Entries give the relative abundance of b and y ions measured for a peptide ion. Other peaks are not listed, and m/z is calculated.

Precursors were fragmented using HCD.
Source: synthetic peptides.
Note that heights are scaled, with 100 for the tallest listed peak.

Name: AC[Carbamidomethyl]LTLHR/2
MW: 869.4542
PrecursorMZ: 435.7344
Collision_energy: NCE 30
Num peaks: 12
175.119 34 y1
232.075 51 b2
263.658 2 y4^2
312.178 17 y2
320.200 4 y5^2
345.159 5 b3
400.216 21 y6^2
425.262 22 y3
446.207 2 b4
526.310 83 y4
639.394 100 y5
799.424 7 y6

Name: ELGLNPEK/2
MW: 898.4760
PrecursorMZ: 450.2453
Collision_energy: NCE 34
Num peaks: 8
147.113 16 y1
243.134 4 b2
276.155 11 y2
373.208 100 y3
487.251 42 y4
600.335 5 y5
657.357 61 y6
770.441 3 y7

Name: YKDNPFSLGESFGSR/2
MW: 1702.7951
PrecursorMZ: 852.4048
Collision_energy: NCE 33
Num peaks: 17
175.119 9 y1
292.166 9 b2
319.172 3 y3
407.193 10 b3
466.241 4 y4
521.235 6 b4
553.273 8 y5
592.291 4 y11^2
739.337 26 y7
770.873 8 y14^2
852.421 100 y8
939.453 20 y9
965.473 3 b8
1086.521 10 y10
1183.574 46 y11
1297.617 14 y12
1412.644 20 y13

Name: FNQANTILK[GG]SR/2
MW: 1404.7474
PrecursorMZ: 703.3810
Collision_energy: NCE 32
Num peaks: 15
175.119 11 y1
262.119 31 b2
262.151 26 y2
390.177 24 b3
461.214 10 b4
504.289 30 y3
572.825 3 y9^2
617.373 65 y4
629.847 3 y10^2
676.305 4 b6
730.457 42 y5
831.505 48 y6
945.548 100 y7
1016.585 90 y8
1144.643 33 y9

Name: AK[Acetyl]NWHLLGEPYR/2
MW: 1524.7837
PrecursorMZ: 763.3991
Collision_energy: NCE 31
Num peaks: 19
175.119 20 y1
242.150 97 b2
356.193 37 b3
435.235 57 y3
492.767 20 y8^2
542.272 7 b4
585.806 5 y9^2
621.299 66 y5
642.828 10 y10^2
679.331 29 b5
727.881 27 y11^2
734.383 83 y6
792.415 25 b6
847.467 100 y7
905.499 21 b7
984.526 85 y8
1091.563 20 b9
1170.605 29 y9
1284.648 47 y10

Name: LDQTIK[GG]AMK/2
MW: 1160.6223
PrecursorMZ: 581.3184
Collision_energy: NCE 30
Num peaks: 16
147.113 39 y1
229.118 41 b2
278.153 20 y2
349.190 36 y3
357.177 19 b3
467.263 11 y7^2
524.776 19 y8^2
571.309 4 b5
591.328 73 y4
704.412 55 y5
805.460 100 y6
813.446 4 b6
884.484 3 b7
933.519 46 y7
1015.524 9 b8
1048.546 57 y8

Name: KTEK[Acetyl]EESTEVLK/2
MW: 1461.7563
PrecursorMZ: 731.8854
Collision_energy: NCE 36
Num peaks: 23
147.113 100 y1
230.150 13 b2
260.197 89 y2
359.193 10 b3
359.265 30 y3
394.195 5 b6^2
488.235 3 b8^2
488.308 15 y4
529.298 16 b4
589.356 10 y5
658.341 20 b5
658.833 2 b11^2
676.388 26 y6
787.383 39 b6
805.430 26 y7
874.415 18 b7
934.473 34 y8
975.463 28 b8
1104.505 97 b9
1203.574 41 b10
1233.621 21 y10
1316.658 15 b11
1334.669 31 y11